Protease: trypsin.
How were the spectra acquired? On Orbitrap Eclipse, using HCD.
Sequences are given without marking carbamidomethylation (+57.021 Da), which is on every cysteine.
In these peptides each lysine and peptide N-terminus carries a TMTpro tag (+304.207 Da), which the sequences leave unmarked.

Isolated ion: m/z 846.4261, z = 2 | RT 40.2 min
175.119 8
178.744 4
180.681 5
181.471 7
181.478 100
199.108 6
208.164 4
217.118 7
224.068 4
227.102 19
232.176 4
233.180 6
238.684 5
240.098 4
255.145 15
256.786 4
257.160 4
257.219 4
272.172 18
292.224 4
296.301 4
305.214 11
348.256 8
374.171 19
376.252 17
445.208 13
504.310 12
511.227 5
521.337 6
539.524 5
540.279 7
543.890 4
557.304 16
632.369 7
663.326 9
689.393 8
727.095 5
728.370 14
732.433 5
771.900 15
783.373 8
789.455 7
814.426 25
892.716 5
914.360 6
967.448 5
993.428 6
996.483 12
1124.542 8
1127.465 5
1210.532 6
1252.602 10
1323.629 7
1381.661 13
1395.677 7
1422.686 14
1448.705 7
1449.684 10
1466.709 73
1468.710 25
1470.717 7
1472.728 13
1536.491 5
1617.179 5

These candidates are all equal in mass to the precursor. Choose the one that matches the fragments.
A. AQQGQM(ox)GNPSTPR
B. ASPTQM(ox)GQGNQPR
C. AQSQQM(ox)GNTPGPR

AQQGQM(ox)GNPSTPR, labeled A. Ion matches (b and y): 8 for A, 4 for B and 4 for C.

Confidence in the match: 99%
Identified fragments:
175.119,y_1
255.145,y_2-NH3
272.172,y_2
305.214,cleaved tag
348.256,a_1
376.252,b_1
504.310,b_2
540.279,y_5-NH3
557.304,y_5
632.369,b_3
689.393,b_4
728.370,y_7
814.426,parent-CH4SO^2
996.483,y_10-CH4SO
1124.542,y_11-CH4SO
1252.602,y_12-CH4SO